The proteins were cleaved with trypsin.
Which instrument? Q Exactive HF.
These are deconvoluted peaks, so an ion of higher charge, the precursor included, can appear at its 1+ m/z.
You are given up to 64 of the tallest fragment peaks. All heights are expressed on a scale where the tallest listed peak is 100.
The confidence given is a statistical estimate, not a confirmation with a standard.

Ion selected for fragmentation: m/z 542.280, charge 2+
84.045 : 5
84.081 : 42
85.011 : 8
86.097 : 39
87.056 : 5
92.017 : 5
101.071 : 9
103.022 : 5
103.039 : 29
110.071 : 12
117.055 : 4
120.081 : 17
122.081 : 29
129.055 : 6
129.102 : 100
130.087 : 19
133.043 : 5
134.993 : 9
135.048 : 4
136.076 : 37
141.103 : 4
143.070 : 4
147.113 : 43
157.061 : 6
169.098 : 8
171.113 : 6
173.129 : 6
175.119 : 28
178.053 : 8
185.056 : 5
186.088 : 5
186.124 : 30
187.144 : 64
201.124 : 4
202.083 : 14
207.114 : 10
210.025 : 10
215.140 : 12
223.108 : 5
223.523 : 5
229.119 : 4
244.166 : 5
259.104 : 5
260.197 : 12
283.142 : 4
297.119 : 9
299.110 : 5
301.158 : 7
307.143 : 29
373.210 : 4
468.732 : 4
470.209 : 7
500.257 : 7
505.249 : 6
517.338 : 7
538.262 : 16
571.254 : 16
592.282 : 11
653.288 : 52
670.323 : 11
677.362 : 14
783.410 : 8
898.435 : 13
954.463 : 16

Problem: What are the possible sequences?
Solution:
1. GKDLVTYC(cam)K - firm

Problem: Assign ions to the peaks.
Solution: 84.081 imm K-17, 86.097 imm L/I, 129.102 y1-18, 130.087 y1-17, 133.043 imm C(cam), 136.076 imm Y, 147.113 y1, 169.098 b2-17, 186.124 b2, 283.142 b3-18, 307.143 y2, 470.209 y3, 571.254 y4, 670.323 y5, 783.410 y6, 898.435 y7

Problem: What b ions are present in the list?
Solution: b2.